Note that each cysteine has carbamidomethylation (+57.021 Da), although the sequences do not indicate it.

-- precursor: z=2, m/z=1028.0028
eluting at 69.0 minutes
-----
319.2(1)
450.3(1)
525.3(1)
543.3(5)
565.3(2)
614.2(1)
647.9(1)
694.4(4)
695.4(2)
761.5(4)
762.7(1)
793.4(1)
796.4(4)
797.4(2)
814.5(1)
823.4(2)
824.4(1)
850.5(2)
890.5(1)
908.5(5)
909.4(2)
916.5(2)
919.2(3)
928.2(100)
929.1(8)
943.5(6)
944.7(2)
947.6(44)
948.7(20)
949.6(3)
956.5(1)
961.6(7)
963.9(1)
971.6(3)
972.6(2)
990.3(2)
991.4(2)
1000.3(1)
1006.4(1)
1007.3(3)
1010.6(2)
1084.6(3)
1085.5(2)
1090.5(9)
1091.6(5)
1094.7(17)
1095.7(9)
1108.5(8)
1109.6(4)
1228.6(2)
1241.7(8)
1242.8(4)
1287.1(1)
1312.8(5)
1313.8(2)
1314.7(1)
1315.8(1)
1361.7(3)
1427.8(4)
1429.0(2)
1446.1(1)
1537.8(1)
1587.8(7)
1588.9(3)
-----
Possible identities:
#1 TVPAVCDAFFPGVEFVGSR	very high, 99%
Modifications: only the fixed ones | Share of listed intensity explained: 78% | Backbone bonds with an ion: 8 of 18 | From protein: REH2-associated factor 2 (H2F2, Q584U2) | Residues: 131-149 | Peptide ends: one end was not made by the enzyme | Residues whose order the peaks leave open: T1-V2, P3-V5, P11-V13, E14-R19
Assigned peaks:
694.4	y6+
695.4	y6+ 13C
796.4	b8-H2O+
797.4	b8-H2O+ 13C
919.2	y17-H2O++
928.2	y17++
943.5	b9-H2O+
944.7	b9-H2O+ 13C
947.6	y9+
948.7	y9+ 13C
961.6	b9+
1090.5	b10-H2O+
1091.6	b10-H2O+ 13C
1094.7	y10+
1095.7	y10+ 13C
1108.5	b10+
1109.6	b10+ 13C
1241.7	y11+
1242.8	y11+ 13C
1312.8	y12+
1313.8	y12+ 13C
1361.7	b13+
1427.8	y13+
1429.0	y13+ 13C
1587.8	y14+
1588.9	y14+ 13C

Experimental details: The sample comes from Trypanosoma brucei brucei TREU927. Sample conditions: strain: TREU927; material: affinity-purified mitoribosomal small subunit assembly intermediate. enzyme=trypsin. Mass spectrometer used: LTQ Orbitrap Elite. The fragment scans are low resolution (about ±0.5 m/z).